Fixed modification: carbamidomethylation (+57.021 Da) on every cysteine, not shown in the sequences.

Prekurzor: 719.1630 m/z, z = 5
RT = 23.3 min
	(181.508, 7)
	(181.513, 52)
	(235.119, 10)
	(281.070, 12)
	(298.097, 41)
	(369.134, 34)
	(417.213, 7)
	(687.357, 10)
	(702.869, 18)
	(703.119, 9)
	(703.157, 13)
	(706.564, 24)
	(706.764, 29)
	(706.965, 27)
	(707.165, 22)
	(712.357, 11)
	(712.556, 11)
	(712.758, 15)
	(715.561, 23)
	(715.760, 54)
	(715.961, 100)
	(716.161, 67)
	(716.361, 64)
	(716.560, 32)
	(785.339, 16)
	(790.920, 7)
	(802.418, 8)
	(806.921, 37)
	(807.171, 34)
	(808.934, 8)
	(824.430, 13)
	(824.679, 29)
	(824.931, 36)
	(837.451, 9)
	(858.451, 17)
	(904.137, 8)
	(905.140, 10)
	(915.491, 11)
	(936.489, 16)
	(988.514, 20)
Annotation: 858.451 [y_23^3], 904.137 [y_24^3], 936.489 [y_25^3], 298.097 [b_2], 369.134 [b_3], 785.339 [b_7], 715.561 [parent-18^5], 715.760 [parent-17^5], 417.213 [APTF internal], 715.961 [parent-17^5 isotope], 716.161 [parent-17^5 2nd isotope], 716.361 [parent-17^5 3rd isotope]
Best match: CHAPTFAPHTTVLAAIERPREEVLAVAAEM[Oxidation]CK, probability 60%

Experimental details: organism=Chlamydomonas reinhardtii. Experimental condition: strain: CC-4422 (dhc1b-3, mt+); genotype: dhc1b-3 temperature-sensitive dynein-2 heavy chain mutant; material: cilia; treatment: 34 °C for 10 hours, in situ DSSO cross-linking; medium: Tris-acetate-phosphate (TAP); extract: DSSO cross-linked peptides, size exclusion chromatography fraction; fraction: SEC A4. Proteins were digested with trypsin. Acquired on Orbitrap Eclipse.